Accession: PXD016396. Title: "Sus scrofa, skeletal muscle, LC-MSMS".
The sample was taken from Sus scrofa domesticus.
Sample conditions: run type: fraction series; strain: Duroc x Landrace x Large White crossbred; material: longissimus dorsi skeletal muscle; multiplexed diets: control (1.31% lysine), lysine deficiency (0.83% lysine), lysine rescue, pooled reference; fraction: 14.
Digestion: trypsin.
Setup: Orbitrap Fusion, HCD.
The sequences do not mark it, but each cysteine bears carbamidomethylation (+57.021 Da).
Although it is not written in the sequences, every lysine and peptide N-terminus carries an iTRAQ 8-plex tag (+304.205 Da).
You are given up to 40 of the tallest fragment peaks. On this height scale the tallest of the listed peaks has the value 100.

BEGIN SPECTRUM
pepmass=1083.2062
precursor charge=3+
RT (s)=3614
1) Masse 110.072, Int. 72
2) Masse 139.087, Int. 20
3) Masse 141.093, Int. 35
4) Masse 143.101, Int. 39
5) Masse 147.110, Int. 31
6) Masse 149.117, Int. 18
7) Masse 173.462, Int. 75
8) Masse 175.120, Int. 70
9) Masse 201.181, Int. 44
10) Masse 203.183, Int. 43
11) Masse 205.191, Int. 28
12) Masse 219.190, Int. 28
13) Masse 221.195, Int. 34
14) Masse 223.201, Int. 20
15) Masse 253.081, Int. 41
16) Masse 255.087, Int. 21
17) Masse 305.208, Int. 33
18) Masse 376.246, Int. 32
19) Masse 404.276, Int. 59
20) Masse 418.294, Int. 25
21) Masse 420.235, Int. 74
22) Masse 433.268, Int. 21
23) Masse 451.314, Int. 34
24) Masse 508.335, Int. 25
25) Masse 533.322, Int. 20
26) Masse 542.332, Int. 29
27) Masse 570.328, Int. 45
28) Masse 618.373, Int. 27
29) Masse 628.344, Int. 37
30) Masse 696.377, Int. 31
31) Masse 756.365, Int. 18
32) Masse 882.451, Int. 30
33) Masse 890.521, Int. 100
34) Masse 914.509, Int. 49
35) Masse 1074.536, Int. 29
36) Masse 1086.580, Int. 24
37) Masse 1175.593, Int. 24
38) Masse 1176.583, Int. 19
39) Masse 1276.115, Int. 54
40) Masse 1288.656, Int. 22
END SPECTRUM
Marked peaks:
y1 +R	175.12
y9	914.51
y10 +C	1074.54
y11 +T	1175.59
y12 +L	1288.66
b1 +A	376.25
b2 +G	433.27
b3 +H	570.33
a3	542.33
imm. H	110.07
Hits: {"AGHPFM(ox)WNEHLGYVLTCPSNLGTGLR": "90%"}
PTMs: oxidation on M6; Mass error: -1.3 ppm; Precursor neutral mass: 3246.597 Da